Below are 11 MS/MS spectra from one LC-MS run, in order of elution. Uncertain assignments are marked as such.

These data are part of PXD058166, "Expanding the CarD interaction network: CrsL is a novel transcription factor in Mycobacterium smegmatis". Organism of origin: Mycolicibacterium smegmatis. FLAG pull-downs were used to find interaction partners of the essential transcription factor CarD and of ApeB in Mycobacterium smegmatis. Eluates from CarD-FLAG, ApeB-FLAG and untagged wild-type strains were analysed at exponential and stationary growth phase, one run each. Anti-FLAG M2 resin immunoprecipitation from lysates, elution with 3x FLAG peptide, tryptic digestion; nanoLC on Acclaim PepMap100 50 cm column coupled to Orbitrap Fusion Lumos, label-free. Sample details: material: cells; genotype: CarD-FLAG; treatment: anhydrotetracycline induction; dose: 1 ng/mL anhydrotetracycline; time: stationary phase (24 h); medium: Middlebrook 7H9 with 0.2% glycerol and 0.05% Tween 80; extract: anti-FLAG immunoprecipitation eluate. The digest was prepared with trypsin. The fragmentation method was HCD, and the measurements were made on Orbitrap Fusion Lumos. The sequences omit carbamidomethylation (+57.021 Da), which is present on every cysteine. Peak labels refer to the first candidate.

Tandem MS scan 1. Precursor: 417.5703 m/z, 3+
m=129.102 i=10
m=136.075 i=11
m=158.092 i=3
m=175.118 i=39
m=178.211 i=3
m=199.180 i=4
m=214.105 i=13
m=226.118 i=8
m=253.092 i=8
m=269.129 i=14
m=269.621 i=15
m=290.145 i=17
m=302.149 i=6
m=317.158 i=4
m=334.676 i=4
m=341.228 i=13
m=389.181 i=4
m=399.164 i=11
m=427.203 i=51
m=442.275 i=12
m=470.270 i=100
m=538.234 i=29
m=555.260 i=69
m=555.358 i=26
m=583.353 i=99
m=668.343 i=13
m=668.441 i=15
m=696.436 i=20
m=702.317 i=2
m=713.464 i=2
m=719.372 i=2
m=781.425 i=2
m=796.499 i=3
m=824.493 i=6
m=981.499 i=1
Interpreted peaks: y1 +R 175.118, y2 +D 290.145, y3 +H 427.203, y3++ 214.105, b7 824.493, y1-NH3 158.092, a7 796.499
Candidates, best first: {"QRLLDVVHDR": 0.30, "other": 0.70}
Observed mass: 1249.689 Da

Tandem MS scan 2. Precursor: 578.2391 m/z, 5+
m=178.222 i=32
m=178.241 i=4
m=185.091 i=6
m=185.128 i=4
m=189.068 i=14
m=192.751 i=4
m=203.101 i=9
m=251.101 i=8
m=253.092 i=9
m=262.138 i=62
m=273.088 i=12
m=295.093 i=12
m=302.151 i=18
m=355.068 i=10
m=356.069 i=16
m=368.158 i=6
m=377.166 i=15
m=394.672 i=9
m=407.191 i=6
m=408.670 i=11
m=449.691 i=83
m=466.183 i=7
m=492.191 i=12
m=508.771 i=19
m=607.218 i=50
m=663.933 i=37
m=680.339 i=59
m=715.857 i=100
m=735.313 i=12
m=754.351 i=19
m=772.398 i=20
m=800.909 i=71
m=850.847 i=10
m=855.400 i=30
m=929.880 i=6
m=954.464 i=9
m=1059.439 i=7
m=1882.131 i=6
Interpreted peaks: none made
Candidates, best first: unknown
Observed mass: 2886.159 Da

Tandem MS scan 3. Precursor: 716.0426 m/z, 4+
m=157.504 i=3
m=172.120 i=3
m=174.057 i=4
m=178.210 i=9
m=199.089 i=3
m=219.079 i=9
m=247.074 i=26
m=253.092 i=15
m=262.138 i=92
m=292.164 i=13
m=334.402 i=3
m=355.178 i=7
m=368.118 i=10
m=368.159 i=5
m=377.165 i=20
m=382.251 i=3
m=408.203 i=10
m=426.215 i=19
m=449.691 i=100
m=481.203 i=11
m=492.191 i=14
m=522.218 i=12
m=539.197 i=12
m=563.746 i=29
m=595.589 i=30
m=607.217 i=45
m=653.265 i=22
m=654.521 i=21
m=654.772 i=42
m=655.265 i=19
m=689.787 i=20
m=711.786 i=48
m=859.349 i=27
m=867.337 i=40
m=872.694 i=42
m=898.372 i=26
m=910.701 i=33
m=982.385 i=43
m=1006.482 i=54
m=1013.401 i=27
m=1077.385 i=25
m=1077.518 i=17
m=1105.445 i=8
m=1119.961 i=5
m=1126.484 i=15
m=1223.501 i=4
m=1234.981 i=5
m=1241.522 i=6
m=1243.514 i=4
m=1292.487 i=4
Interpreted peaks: none made
Candidates, best first: none found
Observed mass: 2860.141 Da

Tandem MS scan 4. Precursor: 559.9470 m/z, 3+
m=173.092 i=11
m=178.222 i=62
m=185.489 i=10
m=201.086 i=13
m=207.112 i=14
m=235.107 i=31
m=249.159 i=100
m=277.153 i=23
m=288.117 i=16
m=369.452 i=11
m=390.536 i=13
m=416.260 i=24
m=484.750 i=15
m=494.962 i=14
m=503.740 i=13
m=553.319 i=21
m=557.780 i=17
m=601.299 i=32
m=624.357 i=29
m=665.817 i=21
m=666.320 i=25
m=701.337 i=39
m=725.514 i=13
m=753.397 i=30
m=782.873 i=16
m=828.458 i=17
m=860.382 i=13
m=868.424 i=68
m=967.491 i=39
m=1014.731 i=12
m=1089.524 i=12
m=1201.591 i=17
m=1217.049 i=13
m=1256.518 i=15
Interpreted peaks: none made
Candidates, best first: unidentified
Observed mass: 1676.819 Da

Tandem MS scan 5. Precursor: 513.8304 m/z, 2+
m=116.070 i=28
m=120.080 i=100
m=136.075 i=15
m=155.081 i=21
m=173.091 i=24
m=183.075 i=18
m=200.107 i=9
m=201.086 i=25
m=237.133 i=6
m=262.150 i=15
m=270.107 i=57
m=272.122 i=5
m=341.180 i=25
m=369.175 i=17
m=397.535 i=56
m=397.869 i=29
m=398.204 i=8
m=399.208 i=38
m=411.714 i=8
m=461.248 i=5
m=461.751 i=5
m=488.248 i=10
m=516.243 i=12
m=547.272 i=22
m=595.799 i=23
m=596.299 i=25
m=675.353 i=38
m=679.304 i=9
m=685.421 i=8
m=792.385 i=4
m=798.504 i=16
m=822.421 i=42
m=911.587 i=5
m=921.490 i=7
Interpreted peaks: y1 +P 116.070, b7 685.421, b8 +L 798.504, b9 +I 911.587
Candidates, best first: {"KTVGSIVLIP": 0.60, "other": 0.40}
Observed mass: 1025.646 Da
Probable co-eluting peptide: EAFPGDVFYLHSR/3 at m/z 513.25, with b2 201.086, y2 262.150, y3 399.208, y5 675.353, y6 822.421, y7 921.490

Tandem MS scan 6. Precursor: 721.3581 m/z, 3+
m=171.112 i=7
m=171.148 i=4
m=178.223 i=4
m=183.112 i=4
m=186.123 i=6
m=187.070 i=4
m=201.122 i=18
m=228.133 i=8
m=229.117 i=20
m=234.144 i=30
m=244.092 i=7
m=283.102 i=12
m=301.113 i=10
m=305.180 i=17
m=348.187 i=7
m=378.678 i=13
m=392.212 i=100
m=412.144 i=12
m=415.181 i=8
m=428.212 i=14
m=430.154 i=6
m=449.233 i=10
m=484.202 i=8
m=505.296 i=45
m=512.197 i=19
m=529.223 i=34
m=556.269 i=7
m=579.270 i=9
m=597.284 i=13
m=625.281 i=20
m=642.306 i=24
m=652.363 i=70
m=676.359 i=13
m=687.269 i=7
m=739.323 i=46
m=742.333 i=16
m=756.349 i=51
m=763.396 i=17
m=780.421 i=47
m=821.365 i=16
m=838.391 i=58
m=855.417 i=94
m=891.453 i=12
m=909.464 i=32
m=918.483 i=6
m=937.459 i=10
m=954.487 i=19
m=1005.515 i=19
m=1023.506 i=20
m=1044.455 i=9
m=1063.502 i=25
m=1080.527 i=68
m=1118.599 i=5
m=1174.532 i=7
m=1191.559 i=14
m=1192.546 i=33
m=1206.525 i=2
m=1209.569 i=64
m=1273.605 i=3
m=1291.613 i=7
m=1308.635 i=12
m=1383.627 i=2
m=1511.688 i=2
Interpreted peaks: none made
Candidates, best first: unidentified
Observed mass: 2161.052 Da
Several fragments fit a peptide of similar m/z: LGEDNINVVEGNEQFISASK/3 at m/z 721.69, with b2 171.112, y2 234.144, y3 305.180, y4 392.212, b4 415.181, y5 505.296, b5 529.223, b6 642.306, y6 652.363, b7 756.349, y7 780.421, b8 855.417, y8 909.464, b9 954.487, y9 1023.506, y10 1080.527, y11 1209.569, y12 1308.635, b14 1511.688

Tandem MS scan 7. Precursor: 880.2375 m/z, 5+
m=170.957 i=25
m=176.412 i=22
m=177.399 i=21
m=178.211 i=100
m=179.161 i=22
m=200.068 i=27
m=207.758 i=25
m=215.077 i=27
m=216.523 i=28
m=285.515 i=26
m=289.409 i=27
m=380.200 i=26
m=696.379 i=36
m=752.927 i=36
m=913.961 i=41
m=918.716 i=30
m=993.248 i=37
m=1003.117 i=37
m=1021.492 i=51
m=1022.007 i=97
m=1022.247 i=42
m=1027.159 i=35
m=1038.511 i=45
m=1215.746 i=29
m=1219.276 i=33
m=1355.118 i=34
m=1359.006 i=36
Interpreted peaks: none made
Candidates, best first: not identified
Observed mass: 4396.151 Da

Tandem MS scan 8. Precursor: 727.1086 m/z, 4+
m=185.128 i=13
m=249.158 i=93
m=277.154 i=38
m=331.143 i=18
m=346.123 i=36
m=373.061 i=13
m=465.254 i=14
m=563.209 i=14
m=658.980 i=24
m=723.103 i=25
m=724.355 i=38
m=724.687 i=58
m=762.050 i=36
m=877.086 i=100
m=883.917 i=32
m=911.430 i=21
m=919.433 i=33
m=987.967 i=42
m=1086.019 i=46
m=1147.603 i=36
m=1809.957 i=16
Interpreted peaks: y15++ 883.917, y16++ +A 919.433, y17++ +H 987.967, y17+++ 658.980, y19++ +PV 1086.019, y19+++ 724.355, y20+++ +L 762.050, y23+++ +TED 877.086, b2 +YL 277.154, a2 249.158, internal AL 185.128, internal TED 346.123, y19+++ 13C 724.687
Candidates, best first: {"YLTEDLPVHADDLTEFNGDRALCIK": 0.90}
Bonds covered: 6 of 24; Taxon: Mycolicibacterium smegmatis; Observed mass: 2904.405 Da

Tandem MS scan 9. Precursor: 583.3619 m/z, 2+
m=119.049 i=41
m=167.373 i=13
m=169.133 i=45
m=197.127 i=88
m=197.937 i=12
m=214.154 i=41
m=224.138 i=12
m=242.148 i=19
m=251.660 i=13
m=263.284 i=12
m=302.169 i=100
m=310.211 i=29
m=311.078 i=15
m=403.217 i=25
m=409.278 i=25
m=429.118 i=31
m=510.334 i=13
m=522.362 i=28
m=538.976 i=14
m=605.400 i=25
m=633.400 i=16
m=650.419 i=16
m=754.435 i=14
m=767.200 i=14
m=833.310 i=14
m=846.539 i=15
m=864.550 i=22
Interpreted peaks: y3 +PVS 302.169, y4 +T 403.217, b2 +QI 242.148, b6 650.419, b8 +LT 864.550, b2-H2O 224.138, b8-H2O 846.539, a2 214.154, internal IPV 310.211, internal PVIV 409.278, internal PVIVL 522.362
Candidates, best first: {"QIPVIVLTPVS": 0.85, "other": 0.15}
Bonds covered: 4 of 10; Taxon: Mycolicibacterium smegmatis; Observed mass: 1164.709 Da

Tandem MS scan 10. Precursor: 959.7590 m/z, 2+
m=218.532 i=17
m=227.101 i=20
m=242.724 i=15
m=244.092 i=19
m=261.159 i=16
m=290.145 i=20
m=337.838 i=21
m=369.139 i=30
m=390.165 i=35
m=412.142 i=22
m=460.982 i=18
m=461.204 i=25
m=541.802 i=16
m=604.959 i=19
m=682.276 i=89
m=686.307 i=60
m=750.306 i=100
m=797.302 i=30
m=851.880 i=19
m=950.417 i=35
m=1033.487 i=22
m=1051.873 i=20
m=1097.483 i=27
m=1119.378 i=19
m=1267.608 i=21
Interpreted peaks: none made
Candidates, best first: not identified
Observed mass: 1917.503 Da

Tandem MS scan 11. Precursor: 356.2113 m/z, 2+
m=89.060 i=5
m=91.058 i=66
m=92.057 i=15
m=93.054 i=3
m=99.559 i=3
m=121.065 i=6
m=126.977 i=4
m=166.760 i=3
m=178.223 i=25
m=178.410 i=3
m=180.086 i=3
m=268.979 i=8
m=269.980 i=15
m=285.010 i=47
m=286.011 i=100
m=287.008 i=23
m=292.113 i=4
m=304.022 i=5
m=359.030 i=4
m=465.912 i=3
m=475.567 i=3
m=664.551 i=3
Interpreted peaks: none made
Candidates, best first: no confident match
Observed mass: 710.408 Da